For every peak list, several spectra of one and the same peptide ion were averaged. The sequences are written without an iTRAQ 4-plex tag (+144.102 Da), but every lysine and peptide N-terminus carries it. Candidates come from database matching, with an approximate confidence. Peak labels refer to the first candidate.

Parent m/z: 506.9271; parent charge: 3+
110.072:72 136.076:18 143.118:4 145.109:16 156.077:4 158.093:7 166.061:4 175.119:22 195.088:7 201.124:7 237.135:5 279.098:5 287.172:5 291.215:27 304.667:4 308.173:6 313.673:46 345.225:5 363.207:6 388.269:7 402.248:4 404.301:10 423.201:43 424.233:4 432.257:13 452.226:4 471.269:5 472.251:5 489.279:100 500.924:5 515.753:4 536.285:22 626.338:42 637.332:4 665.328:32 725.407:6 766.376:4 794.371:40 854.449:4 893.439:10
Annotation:
m/z 175.119: y1+ +R
m/z 345.225: y3+ +GI
m/z 432.257: y4+ +S
m/z 489.279: y5+ +G
m/z 626.338: y6+ +H
m/z 313.673: y6++
m/z 725.407: y7+ +V
m/z 363.207: y7++
m/z 854.449: y8+ +E
m/z 308.173: b1+ +Y
m/z 423.201: b2+ +D
m/z 536.285: b3+ +I
m/z 665.328: b4+ +E
m/z 794.371: b5+ +E
m/z 893.439: b6+ +V
m/z 515.753: b7++ +H
m/z 158.093: y1-NH3+
m/z 471.269: y5-H2O+
m/z 472.251: y5-NH3+
m/z 304.667: y6-H2O++
m/z 637.332: a4+
m/z 766.376: a5+
m/z 500.924: precursor-H2O+++
m/z 195.088: HG internal
m/z 237.135: VH internal
m/z 110.072: Imm-H
m/z 136.076: Imm-Y
m/z 145.109: tag ion
Proposed peptide: YDIEEVHGSGIR
Est. probability: 99%
Mods: only the fixed ones; Chemical formula: C63[13C]3H103N18[15N]O22; Matched intensity: 87%; Bonds covered: 10 of 11; Order taken from the database: G10-I11

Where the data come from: The specimen is from Plasmodium falciparum. Fragmentation technique: HCD.